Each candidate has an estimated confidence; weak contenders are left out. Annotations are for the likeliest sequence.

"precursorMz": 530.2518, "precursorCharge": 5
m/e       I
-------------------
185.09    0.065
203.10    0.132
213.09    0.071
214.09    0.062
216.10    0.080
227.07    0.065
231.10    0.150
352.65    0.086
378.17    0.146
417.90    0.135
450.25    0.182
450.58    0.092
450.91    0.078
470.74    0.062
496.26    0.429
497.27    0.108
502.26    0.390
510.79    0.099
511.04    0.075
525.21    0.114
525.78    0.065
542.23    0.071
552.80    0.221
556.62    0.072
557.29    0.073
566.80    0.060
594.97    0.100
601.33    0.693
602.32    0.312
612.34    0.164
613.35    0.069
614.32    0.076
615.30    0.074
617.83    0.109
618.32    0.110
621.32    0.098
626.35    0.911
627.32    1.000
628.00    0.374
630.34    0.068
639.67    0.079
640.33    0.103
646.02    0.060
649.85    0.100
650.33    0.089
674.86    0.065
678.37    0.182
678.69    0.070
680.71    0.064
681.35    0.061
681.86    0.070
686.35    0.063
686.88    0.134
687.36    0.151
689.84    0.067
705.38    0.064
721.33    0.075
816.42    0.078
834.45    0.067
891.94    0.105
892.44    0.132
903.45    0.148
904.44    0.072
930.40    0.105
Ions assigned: 502.26 [y4], 601.33 [y5 +V], 816.42 [y7 +SQ], 903.45 [y8 +S], 705.38 [y12^2+], 834.45 [y14^2+ +EE], 556.62 [y14^3+], 891.94 [y15^2+ +D], 594.97 [y15^3+], 627.32 [y16^3+ +P], 231.10 [b2 +TE], 378.17 [b3 +F], 525.21 [b4 +M(ox)], 213.09 [b2-H2O], 203.10 [a2], 892.44 [y15^2+ M+1]
Plausible peptides:
#1 TEFM(ox)QDPDEEHLKKSSQVPRTE (confidence 0.98)
Elemental formula: C111H175N31O42S
Explained intensity: 36%
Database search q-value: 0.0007
From protein: PDZ and LIM domain protein 7 (PDLIM7, Q9NR12)
Species: Homo sapiens

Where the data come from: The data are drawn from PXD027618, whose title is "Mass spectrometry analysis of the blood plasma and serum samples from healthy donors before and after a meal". Source species: Homo sapiens. Sample details: material: blood serum; clinical group: healthy; extract: endogenous peptides (below 10 kDa ultrafiltrate, C18 desalted). Protease digestion: not performed. The measurements were made on Q Exactive HF.